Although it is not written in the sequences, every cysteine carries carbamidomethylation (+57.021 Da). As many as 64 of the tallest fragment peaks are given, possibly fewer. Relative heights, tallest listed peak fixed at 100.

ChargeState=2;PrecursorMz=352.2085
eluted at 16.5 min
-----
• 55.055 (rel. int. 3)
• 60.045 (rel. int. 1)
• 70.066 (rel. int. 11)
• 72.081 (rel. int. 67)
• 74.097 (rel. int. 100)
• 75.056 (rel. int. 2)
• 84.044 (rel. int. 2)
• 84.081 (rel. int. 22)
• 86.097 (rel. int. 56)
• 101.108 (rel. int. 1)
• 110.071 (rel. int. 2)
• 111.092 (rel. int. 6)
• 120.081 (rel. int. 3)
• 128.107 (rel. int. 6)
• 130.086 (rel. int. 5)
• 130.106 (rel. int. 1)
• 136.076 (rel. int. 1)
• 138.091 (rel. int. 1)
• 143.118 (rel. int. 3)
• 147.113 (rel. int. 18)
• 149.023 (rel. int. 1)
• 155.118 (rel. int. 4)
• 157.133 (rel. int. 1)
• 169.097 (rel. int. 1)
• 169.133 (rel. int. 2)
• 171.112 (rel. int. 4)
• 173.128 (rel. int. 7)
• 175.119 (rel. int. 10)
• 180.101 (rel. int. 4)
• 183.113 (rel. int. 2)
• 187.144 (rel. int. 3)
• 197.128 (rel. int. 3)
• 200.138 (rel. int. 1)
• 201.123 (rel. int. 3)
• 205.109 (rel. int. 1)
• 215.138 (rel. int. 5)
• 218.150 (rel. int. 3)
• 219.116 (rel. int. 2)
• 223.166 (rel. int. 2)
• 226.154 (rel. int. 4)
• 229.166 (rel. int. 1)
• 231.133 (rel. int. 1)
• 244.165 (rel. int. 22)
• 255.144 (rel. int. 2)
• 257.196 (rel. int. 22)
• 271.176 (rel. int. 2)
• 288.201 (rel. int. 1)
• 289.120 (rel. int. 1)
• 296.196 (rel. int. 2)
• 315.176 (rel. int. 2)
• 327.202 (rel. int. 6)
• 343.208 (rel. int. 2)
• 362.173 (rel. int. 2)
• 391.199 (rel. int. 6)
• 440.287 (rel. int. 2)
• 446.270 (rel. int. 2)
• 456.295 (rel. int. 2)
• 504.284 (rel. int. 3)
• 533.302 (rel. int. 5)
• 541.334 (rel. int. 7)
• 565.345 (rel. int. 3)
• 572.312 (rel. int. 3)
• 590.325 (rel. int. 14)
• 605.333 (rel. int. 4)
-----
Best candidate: LGSGTIR
Confidence: very strong
Mods: none
Chemical formula: C29H54N10O10
Calculated mass: 702.4024 Da
Precursor error: +0.0 ppm
Explained intensity: 21%
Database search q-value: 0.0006
Protein: Small ribosomal subunit protein uS9 (C4QU02)
Taxon: Schistosoma mansoni
Order not fixed by the main ion series: G4-T5
Fragment ions: 60.045 imm. S, 86.097 imm. L/I, 143.118 a_2, 171.112 b_2, 175.119 y_1, 271.176 y_2-NH3, 288.201 y_2, 446.270 y_4, 533.302 y_5, 572.312 y_6-H2O, 590.325 y_6

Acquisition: Organism: Schistosoma mansoni. Experimental condition: material: male head; time: adult, 45 days after mouse infection; sex: male. For digestion, trypsin was used.